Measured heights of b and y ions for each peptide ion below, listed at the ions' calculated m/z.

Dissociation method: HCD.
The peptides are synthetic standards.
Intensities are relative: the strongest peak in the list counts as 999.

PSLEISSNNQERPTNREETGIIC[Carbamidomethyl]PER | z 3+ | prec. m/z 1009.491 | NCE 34
1426.678 [243] [b(25) 2+]
1313.630 [166] [b(23) 2+]
1233.615 [131] [b(22) 2+]
1203.567 [378] [y(10)]
1092.020 [143] [b(19) 2+]
1074.525 [180] [y(9)]
1041.496 [176] [b(18) 2+]
945.482 [346] [y(8)]
914.460 [283] [y(15) 2+]
844.435 [144] [y(7)]
836.410 [598] [y(14) 2+]
737.359 [126] [y(12) 2+]
680.338 [167] [y(11) 2+]
674.329 [226] [y(5)]
561.245 [118] [y(4)]
540.303 [122] [b(5)]
427.219 [945] [b(4)]
401.214 [237] [y(3)]
298.176 [335] [b(3)]
185.092 [535] [b(2)]
175.119 [999] [y(1)]

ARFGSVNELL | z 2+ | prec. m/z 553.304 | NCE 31
974.505 [128] [b(9)]
861.421 [999] [b(8)]
732.379 [281] [b(7)]
618.336 [167] [b(6)]
519.267 [50] [b(5)]
431.214 [167] [b(8) 2+]
366.693 [53] [b(7) 2+]
309.672 [13] [b(6) 2+]
245.186 [103] [y(2)]
228.146 [19] [b(2)]
132.102 [109] [y(1)]

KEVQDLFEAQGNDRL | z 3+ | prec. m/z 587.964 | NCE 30
1060.531 [62] [b(9)]
1049.501 [34] [y(9)]
989.494 [224] [b(8)]
902.433 [167] [y(8)]
860.451 [261] [b(7)]
815.895 [14] [b(14) 2+]
773.390 [413] [y(7)]
713.383 [504] [b(6)]
702.353 [450] [y(6)]
623.309 [10] [b(11) 2+]
600.299 [272] [b(5)]
574.294 [999] [y(5)]
530.769 [21] [b(9) 2+]
525.254 [18] [y(9) 2+]
517.273 [114] [y(4)]
495.251 [63] [b(8) 2+]
485.272 [45] [b(4)]
451.720 [7] [y(8) 2+]
430.729 [31] [b(7) 2+]
403.230 [62] [y(3)]
387.199 [47] [y(7) 2+]
357.213 [46] [b(3)]
351.680 [66] [y(6) 2+]
300.653 [24] [b(5) 2+]
288.203 [105] [y(2)]
259.140 [6] [y(4) 2+]
258.145 [18] [b(2)]
243.140 [15] [b(4) 2+]
132.102 [43] [y(1)]

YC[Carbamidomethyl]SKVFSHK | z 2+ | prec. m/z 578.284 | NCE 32
1009.456 [184] [b(8)]
992.498 [142] [y(8)]
832.468 [937] [y(7)]
745.436 [164] [y(6)]
638.297 [112] [b(5)]
617.341 [448] [y(5)]
518.272 [429] [y(4)]
496.753 [632] [y(8) 2+]
416.737 [83] [y(7) 2+]
411.133 [101] [b(3)]
371.204 [245] [y(3)]
324.101 [442] [b(2)]
284.172 [322] [y(2)]
147.113 [999] [y(1)]